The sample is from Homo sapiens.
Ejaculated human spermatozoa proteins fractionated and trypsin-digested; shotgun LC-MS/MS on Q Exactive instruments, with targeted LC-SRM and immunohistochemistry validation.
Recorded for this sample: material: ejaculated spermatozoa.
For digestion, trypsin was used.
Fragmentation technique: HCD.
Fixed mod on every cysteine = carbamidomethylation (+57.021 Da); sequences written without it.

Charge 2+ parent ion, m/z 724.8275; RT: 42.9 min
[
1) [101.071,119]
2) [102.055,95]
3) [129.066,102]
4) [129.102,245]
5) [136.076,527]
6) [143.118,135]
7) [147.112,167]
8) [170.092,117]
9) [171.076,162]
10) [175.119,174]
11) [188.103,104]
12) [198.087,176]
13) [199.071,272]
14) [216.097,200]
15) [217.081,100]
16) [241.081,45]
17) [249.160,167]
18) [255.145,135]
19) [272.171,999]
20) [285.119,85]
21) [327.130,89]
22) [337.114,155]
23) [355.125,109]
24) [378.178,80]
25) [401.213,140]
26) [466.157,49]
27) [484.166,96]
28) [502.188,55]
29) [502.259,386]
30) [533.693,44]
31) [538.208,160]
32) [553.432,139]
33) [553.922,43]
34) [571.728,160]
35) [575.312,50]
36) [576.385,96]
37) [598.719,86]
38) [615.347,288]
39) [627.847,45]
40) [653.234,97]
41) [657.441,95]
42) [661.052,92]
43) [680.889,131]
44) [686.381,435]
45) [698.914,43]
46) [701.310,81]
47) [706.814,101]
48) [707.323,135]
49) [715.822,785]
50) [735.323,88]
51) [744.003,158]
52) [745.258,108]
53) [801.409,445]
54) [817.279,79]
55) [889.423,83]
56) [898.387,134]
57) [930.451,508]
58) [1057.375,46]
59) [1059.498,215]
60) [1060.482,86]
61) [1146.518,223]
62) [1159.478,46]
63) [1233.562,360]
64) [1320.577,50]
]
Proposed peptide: QSSSEEDALTEPR (near certain, 99%)
Modifications: none
Elemental formula: C57H93N17O27
Monoisotopic mass: 1447.6427 Da
Share of listed intensity explained: 59%
Backbone bonds with an ion: 12 of 12
Protein's organism: Homo sapiens
Measured neutral mass: 1447.640 Da
Order not fixed by the main ion series: none
Annotated peaks: 101.071 = a1 | 102.055 = imm(E) | 175.119 = y1 | 188.103 = a2 | 198.087 = b2-18 | 199.071 = b2-17 | 216.097 = b2 | 217.081 = internal-SE | 255.145 = y2-17 | 272.171 = y2 | 285.119 = b3-18 | 401.213 = y3 | 502.259 = y4 | 615.347 = y5 | 686.381 = y6 | 715.822 = parent-18^2+ | 745.258 = b7-18 | 801.409 = y7 | 817.279 = b8-17 | 930.451 = y8 | 1059.498 = y9 | 1146.518 = y10 | 1159.478 = b11-18 | 1233.562 = y11 | 1320.577 = y12